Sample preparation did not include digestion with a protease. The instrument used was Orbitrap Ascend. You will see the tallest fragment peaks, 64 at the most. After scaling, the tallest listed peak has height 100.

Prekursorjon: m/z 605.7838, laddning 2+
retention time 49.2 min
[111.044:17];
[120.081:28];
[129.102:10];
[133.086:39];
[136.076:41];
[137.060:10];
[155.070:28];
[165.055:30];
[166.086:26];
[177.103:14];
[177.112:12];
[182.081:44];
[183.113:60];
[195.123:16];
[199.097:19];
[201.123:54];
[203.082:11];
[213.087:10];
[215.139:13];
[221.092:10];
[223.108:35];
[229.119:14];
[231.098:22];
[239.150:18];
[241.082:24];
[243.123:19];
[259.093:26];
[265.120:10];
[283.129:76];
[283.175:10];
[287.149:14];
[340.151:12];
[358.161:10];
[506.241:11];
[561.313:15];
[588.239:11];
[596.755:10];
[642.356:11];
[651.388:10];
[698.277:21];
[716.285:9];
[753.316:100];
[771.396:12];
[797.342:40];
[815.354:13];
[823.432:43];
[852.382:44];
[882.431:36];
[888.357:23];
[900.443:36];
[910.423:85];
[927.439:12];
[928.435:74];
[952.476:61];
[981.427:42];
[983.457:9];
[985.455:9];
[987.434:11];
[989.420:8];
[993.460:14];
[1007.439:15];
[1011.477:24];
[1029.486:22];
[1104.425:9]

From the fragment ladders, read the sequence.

The precursor m/z of 605.7838 at charge 2+ translates to a neutral mass of 1209.553 Da.

The y series is read from the C-terminus and starts from water plus a proton (19.018):
y1 182.081: +163.063 = Y
y2 283.129: +101.048 = T
y? 651.388: +368.259 = a stretch that the mass alone does not identify
y? 823.432: +172.044 = perhaps D + G (order unknown)
y? 952.476: +129.044 = E
Whole peptide (MH+) minus the last y ion: 258.08 = tentatively E + E

b-ion series, N-terminus onward, starting at 1.007 (a proton):
b2 259.093: +258.086 = tentatively E + E
b? 716.285: +457.192 = a stretch that the mass alone does not identify
b? 815.354: +99.069 = V
b? 928.435: +113.081 = L/I
b? 1029.486: +101.051 = T
Remaining mass between the last b ion and MH+ - H2O: 163.06 = Y

From b 716.285, y 651.388 and the neutral mass: 156.11 = R

Reading, N- to C-terminus: <gap 258.086>E<gap 172.044>RVLTY (unresolved stretches are given as masses). Any L could be I.

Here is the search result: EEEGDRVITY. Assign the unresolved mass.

258.086 Da is EE, whose residues add up to 258.085.
172.044 Da is GD, whose residues add up to 172.048.
Peptide mass: 1209.551 Da (calculated).

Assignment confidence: 0.99
Ion assignments: b8-H2O+ = 910.42, y2+ = 283.13, b8+ = 928.44, y8+ = 952.48, y1+ = 182.08, y7+ = 823.43, imm Y = 136.08, b7-H2O+ = 797.34, a8+ = 900.44, b2+ = 259.09, b9-H2O+ = 1011.48, b2-H2O+ = 241.08, b9+ = 1029.49, a2+ = 231.10, b6-H2O+ = 698.28, int(IT) = 215.14, b7+ = 815.35, b9-H2O++ = 506.24, y5+ = 651.39, y2-H2O+ = 265.12, b6+ = 716.29